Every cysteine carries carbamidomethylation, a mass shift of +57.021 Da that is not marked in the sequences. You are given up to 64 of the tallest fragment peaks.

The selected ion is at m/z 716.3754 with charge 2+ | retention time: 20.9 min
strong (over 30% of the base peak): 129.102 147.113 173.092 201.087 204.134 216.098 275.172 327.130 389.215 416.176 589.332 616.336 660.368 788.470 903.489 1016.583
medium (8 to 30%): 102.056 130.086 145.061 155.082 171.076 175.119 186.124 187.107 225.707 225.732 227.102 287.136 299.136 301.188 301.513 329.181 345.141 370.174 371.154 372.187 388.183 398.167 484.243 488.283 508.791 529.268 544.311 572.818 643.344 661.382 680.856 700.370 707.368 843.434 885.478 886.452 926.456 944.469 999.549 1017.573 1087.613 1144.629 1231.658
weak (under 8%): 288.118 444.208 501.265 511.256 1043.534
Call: AESGAIDKATVNAGK
Estimated confidence: high, 99%
Not ruled out: none found
Elemental formula: C59H102N18O23
Calculated monoisotopic mass: 1430.7365 Da
Precursor error: -0.2 ppm
Intensity explained: 89%
Backbone bonds with an ion: 14 of 14
Neutral mass: 1430.736 Da
Order not fixed by the main ion series: none
Fragment assignments: 102.056 is immonium E | 129.102 is y1-H2O | 130.086 is y1-NH3 | 145.061 is int(SG) | 147.113 is y1 | 173.092 is a2 | 186.124 is y2-H2O | 187.107 is y2-NH3 | 201.087 is b2 | 204.134 is y2 | 216.098 is int(SGA) | 275.172 is y3 | 288.118 is b3 | 301.188 is int(KAT) | 327.130 is b4-H2O | 329.181 is int(SGAI) | 345.141 is b4 | 372.187 is y4-NH3 | 388.183 is a5 | 389.215 is y4 | 398.167 is b5-H2O | 416.176 is b5 | 488.283 is y5 | 501.265 is a6 | 508.791 is y10 2+ | 511.256 is b6-H2O | 529.268 is b6 | 544.311 is y11 2+ | 572.818 is y12 2+ | 589.332 is y6 | 616.336 is y13 2+ | 643.344 is y7-NH3 | 660.368 is y7 | 680.856 is y14 2+ | 707.368 is precursor-H2O 2+ | 788.470 is y8 | 843.434 is b9 | 885.478 is y9-H2O | 886.452 is y9-NH3 | 903.489 is y9 | 926.456 is b10-H2O | 944.469 is b10 | 999.549 is y10-NH3 | 1016.583 is y10 | 1043.534 is b11 | 1087.613 is y11 | 1144.629 is y12 | 1231.658 is y13

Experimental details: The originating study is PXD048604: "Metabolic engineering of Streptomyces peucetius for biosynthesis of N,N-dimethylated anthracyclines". Sample: Streptomyces peucetius subsp. caesius. Biomass lysed in SDS buffer, chloroform-methanol precipitation, RapiGest, DTT/iodoacetamide, trypsin digestion, StageTip C18 desalting; nanoLC (HSS T3 C18) on Q Exactive HF, positive DDA, MaxQuant LFQ. Digestion was done with trypsin. Fragment spectra were generated by HCD and measured on Q Exactive HF.